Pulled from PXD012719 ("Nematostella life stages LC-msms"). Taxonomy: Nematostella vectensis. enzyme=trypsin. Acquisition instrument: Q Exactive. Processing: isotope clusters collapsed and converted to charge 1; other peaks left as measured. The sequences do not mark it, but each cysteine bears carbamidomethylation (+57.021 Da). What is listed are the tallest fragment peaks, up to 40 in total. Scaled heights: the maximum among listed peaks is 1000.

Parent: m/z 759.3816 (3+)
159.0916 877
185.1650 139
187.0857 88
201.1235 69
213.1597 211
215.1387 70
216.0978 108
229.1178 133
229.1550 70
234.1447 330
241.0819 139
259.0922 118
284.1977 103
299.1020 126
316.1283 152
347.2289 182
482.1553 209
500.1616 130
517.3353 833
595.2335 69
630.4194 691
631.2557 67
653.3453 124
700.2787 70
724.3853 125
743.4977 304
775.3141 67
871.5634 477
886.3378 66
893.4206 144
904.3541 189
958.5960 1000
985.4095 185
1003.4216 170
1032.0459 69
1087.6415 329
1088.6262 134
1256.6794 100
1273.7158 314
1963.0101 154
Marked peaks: W immonium 159.0916, int(SL) 201.1235, int(SGA) 216.0978, int(EV) 229.1178, y2 234.1447, b2-H2O 241.0819, b2 259.0922, int(ILG) 284.1977, int(WE) 316.1283, y3 347.2289, b5-H2O 500.1616, y5 517.3353, y6 630.4194, b6 631.2557, b7-H2O 700.2787, y7 743.4977, b8 775.3141, y9 871.5634, b9-H2O 886.3378, b9 904.3541, y10 958.5960, b10-H2O 985.4095, b10 1003.4216, y11 1087.6415, y12-NH3 1256.6794, y12 1273.7158
Interpretation: EEDGSLSGEVWESGAILGLLSK
Probability: 99%
Theoretical neutral mass: 2275.1220 Da | Matched intensity: 81% | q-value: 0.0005